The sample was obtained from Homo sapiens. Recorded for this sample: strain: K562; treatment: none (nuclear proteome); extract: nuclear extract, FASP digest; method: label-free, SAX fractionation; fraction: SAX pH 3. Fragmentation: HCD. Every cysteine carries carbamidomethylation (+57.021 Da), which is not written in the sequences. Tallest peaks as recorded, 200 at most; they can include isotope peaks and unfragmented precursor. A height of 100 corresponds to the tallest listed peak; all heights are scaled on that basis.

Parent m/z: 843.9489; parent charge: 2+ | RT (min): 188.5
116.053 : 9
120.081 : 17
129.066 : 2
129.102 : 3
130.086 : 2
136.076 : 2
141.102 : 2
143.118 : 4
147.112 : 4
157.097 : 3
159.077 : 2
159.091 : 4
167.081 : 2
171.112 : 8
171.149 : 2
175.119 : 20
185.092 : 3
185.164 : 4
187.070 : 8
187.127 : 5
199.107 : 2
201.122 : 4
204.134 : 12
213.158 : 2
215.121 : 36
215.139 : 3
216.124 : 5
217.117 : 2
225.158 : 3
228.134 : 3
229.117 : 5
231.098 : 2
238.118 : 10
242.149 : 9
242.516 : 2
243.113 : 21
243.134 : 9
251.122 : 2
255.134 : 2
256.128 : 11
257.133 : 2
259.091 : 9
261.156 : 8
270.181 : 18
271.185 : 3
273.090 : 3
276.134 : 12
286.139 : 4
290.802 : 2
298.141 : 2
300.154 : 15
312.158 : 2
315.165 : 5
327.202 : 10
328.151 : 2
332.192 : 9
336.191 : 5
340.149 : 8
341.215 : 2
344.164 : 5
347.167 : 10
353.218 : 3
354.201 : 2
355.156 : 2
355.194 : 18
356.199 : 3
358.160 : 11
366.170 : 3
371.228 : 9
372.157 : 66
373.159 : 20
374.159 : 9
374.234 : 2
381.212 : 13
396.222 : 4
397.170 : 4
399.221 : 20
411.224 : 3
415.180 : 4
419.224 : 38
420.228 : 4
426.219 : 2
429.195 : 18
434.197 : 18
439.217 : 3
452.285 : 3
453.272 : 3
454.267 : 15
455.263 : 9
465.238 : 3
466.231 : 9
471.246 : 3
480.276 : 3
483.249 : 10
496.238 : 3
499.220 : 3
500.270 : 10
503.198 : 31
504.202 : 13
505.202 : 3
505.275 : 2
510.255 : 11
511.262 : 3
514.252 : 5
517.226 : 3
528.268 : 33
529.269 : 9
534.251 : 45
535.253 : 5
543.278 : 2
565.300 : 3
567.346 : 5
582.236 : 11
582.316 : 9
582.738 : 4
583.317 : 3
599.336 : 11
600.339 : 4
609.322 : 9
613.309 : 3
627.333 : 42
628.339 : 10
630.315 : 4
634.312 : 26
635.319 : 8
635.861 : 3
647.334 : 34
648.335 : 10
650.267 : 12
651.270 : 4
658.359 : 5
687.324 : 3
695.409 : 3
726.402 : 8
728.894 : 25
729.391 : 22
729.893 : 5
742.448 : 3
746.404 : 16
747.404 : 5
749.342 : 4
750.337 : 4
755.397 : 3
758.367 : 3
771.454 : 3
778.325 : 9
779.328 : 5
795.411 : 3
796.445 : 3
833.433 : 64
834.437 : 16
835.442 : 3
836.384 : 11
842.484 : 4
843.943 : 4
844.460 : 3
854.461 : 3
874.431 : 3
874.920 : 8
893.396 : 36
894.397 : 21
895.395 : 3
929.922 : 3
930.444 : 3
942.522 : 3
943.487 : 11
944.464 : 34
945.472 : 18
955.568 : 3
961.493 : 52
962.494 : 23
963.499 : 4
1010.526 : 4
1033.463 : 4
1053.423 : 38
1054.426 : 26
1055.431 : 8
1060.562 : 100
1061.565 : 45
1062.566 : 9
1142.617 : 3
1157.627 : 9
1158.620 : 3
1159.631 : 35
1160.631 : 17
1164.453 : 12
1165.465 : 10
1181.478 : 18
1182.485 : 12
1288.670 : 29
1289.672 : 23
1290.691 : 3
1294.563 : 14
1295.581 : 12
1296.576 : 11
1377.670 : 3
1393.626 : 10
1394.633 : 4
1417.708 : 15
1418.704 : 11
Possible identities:
* VGLEEVVQSVIDSQGK [secure, 99%]
Chemical formula: C72H123N19O27; Monoisotopic mass: 1685.8836 Da; Mass error: -0.2 ppm; Backbone bonds with an ion: 14 of 15; Residues the ladder does not order: V1-G2
Marked peaks:
ion	m/z
a_2	129.102
y_1-NH3	130.086
internal GL-CO	143.118
y_1	147.112
b_2	157.097
internal GL	171.112
internal VI-CO	185.164
internal EV-CO	201.122
y_2	204.134
internal VI	213.158
internal LE-CO	215.139
internal VQ	228.134
internal EV	229.117
internal EE-CO	231.098
internal LE	243.134
internal EE	259.091
b_3	270.181
b_3 M+1	271.185
internal GLE	300.154
y_3-NH3	315.165
internal VVQ	327.202
y_3	332.192
internal EEV-H2O	340.149
internal EEV	358.160
a_4	371.228
b_4-H2O	381.212
b_4	399.221
y_4	419.224
y_4 M+1	420.228
internal GLEE	429.195
internal LEEV	471.246
a_5	500.270
b_5-H2O	510.255
b_5-H2O M+1	511.262
y_5-NH3	517.226
b_5	528.268
b_5 M+1	529.269
y_5	534.251
y_5 M+1	535.253
a_6	599.336
a_6 M+1	600.339
b_6-H2O	609.322
b_6	627.333
b_6 M+1	628.339
y_6	647.334
y_6 M+1	648.335
b_7	726.402
y_7	746.404
y_7 M+1	747.404
y_8	833.433
y_8 M+1	834.437
y_8 M+2	835.442
precursor^2+	843.943
b_8	854.461
y_9-H2O	943.487
y_9-NH3	944.464
y_9-NH3 M+1	945.472
y_9	961.493
y_9 M+1	962.494
y_9 M+2	963.499
y_10	1060.562
y_10 M+1	1061.565
y_10 M+2	1062.566
y_11	1159.631
y_11 M+1	1160.631
y_12	1288.670
y_12 M+1	1289.672
y_13	1417.708
y_13 M+1	1418.704